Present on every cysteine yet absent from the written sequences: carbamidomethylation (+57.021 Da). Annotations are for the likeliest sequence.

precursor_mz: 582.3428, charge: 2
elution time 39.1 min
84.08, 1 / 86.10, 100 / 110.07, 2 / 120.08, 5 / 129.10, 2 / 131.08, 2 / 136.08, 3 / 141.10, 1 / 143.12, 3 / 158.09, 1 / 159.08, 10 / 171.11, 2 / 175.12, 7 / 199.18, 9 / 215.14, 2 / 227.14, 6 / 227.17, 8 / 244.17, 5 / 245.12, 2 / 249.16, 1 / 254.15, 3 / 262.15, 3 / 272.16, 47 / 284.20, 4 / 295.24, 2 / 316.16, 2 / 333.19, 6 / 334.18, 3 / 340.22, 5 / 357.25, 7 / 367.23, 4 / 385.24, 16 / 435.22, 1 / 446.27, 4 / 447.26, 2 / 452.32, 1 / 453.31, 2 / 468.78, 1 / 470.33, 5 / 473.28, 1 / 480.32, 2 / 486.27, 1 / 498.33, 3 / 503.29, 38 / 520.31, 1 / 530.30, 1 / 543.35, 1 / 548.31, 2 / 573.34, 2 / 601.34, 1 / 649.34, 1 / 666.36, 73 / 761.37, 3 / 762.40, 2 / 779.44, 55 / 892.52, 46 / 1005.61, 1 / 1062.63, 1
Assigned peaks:
y1 +R: 175.12
y2 +S: 262.15
y3 +A: 333.19
y4 +L: 446.27
y5 +G: 503.29
y6 +Y: 666.36
y7 +L: 779.44
y8 +L: 892.52
y9 +I: 1005.61
y10 +G: 1062.63
b2 +TG: 159.08
b3 +I: 272.16
b4 +L: 385.24
b5 +L: 498.33
y1-NH3: 158.09
y2-NH3: 245.12
y3-NH3: 316.16
y5-NH3: 486.27
y6-NH3: 649.34
b3-H2O: 254.15
b4-H2O: 367.23
b5-H2O: 480.32
a2: 131.08
a3: 244.17
a4: 357.25
a5: 470.33
p-H2O 2+: 573.34
int(GI-CO): 143.12
int(GI): 171.11
int(IL-CO): 199.18
int(IL): 227.17
int(GIL): 284.20
int(LYG): 334.18
imm L/I: 86.10
imm Y: 136.08
Shortlist:
#1 TGILLYGLASR: 99%
Precursor error: +0.0 ppm
Matched intensity: 91%
Backbone bonds with an ion: 10 of 10
Taxon: Homo sapiens
Precursor neutral mass: 1162.671 Da
Residues the ladder does not order: none

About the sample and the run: Taxon: Homo sapiens. Sample details: run type: fraction series; strain: Hep3B; material: cells; health: hepatocellular carcinoma; method: Q Exactive, data-dependent LC-MS/MS; fraction: fraction 19. Fragmentation technique: HCD.